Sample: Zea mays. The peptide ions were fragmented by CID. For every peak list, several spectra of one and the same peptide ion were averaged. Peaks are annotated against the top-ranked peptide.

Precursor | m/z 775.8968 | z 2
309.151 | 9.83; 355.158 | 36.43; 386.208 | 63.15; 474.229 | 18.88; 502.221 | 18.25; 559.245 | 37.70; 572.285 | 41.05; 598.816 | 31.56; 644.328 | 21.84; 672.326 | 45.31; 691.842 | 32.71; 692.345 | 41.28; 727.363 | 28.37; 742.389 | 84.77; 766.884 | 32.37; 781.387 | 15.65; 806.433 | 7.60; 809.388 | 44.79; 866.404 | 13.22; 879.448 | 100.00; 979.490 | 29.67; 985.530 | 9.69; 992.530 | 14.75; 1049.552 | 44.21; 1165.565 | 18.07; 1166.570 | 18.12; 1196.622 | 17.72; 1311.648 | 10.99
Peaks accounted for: {"355.158": "b4", "386.208": "y3", "474.229": "a5", "502.221": "b5", "559.245": "b6", "572.285": "y4", "598.816": "y10++", "644.328": "a7", "672.326": "b7", "691.842": "y12++", "692.345": "y12++ isotope", "727.363": "y13++", "742.389": "y6", "766.884": "precursor-H2O++", "781.387": "a8", "809.388": "b8", "866.404": "b9", "879.448": "y7", "979.490": "b10", "992.530": "y8", "1049.552": "y9", "1165.565": "b11", "1166.570": "b11 isotope", "1196.622": "y10", "1311.648": "y11"}
Best hit: PAADFGIHGLWPNR (99%)
Modified residues: none | Share of listed intensity explained: 97% | Bonds covered: 11 of 13 | Stretches of unproven order: P12-R14